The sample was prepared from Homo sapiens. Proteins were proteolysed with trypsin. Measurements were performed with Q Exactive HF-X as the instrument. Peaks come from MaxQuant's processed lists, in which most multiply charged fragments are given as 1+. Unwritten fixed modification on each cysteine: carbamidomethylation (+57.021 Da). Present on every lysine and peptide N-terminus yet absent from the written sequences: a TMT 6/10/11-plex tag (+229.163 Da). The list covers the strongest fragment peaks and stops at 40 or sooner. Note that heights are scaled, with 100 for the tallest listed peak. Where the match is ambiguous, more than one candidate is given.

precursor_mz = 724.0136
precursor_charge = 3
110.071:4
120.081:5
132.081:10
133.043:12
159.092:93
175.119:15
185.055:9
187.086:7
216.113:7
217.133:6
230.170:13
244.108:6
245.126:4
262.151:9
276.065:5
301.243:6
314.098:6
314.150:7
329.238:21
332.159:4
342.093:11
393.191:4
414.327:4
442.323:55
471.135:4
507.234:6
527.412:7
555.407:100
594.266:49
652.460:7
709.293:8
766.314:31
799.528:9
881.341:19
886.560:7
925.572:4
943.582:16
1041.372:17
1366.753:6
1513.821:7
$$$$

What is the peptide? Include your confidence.
VIIPFSGWCDGN[+0.9840]SNMSR, 0.99

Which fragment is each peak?
mz,ion
175.119,y1
262.151,y2
393.191,y3
507.234,y4
594.266,y5
709.293,y6
766.314,y7
881.341,y8
1041.372,y9
329.238,b1
442.323,b2
555.407,b3
652.460,b4
799.528,b5
886.560,b6
943.582,b7
245.126,y2-NH3
925.572,b7-H2O
301.243,a1
414.327,a2
527.412,a3
216.113,int. GW-CO
244.108,int. GW
276.065,int. CD
314.150,int. PFS-H2O
332.159,int. PFS
120.081,F immonium
133.043,C(cam) immonium
159.092,W immonium
230.170,whole tag